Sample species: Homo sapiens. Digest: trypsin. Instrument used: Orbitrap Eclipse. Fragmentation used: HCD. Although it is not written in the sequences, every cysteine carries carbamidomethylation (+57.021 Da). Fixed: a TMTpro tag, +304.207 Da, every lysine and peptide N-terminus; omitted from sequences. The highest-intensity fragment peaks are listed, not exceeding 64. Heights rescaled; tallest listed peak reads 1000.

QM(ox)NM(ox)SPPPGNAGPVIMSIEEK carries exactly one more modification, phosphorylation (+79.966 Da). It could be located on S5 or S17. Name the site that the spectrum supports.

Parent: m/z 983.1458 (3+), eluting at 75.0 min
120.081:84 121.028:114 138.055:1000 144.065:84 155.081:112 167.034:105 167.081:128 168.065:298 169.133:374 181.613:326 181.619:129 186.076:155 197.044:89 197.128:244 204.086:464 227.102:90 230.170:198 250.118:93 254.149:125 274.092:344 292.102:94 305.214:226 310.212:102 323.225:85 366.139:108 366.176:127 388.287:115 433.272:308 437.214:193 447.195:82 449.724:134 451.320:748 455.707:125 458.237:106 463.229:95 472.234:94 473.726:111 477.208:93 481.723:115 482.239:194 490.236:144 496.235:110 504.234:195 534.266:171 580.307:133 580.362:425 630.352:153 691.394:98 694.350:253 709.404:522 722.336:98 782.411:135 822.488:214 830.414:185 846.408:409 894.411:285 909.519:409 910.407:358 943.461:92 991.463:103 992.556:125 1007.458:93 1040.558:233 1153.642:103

y5 at 909.519, y6 at 1040.558 and y7 at 1153.642 can be explained by S5 but not by S17. Answer: S5 (QM(ox)NM(ox)S(ph)PPPGNAGPVIMSIEEK).

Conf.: 0.99
Peak annotations: 254.149 (int GPV) | 305.214 (whole tag) | 310.212 (int PVI) | 366.176 (int PPGN) | 433.272 (b1) | 437.214 (int PPGNA) | 451.320 (y1) | 463.229 (int PPPGN) | 534.266 (int PPPGNA) | 580.307 (b2) | 580.362 (y2) | 630.352 (b3-CH4SO) | 691.394 (y3-H2O) | 694.350 (b3) | 709.404 (y3) | 822.488 (y4) | 909.519 (y5) | 910.407 (b5-H3PO4) | 1007.458 (b6-H3PO4) | 1040.558 (y6) | 1153.642 (y7)